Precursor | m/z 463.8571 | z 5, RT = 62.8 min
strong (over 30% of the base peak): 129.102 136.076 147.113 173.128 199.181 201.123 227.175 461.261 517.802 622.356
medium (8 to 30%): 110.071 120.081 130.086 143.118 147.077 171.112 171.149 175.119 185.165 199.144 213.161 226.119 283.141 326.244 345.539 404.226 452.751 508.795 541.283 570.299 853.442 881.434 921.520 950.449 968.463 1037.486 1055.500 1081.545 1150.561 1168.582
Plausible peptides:
#1 LSSSIVHEIDSILGNKPYSKK [90%]
Modifications: none; Formula: C103H171N27O33; Calculated mass: 2314.2533 Da; Bonds covered: 8 of 20; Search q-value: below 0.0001; From protein: Voltage-gated potassium channel subunit beta-2 (Kcnab2, P62482); Residues: 343-363
Peak annotations:
imm H	110.071
y(1)-H2O+	129.102
y(1)-NH3+	130.086
imm Y	136.076
int(LG-CO)	143.118
y(1)+	147.113
int(LG)	171.112
a(2)+	173.128
int(IV-CO)	185.165
int(IL-CO)	199.181
b(2)+	201.123
int(IV)	213.161
int(IL)	227.175
y(9)+++	345.539
y(8)-NH3++	452.751
y(8)++	461.261
y(9)-H2O++	508.795
y(9)++	517.802
b(10)++	541.283
y(5)+	622.356
b(8)+	853.442
y(8)+	921.520
b(10)+	1081.545
b(11)-H2O+	1150.561
b(11)+	1168.582

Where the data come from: Species in the dataset: Homo sapiens and Mus musculus. Experimental condition: strain: C57BL/6; material: cerebellum; genotype: Sacs knockout; extract: whole tissue lysate (8 M urea); method: Orbitrap Exploris 480. Protein digestion was performed with trypsin. Fragmentation mode: HCD.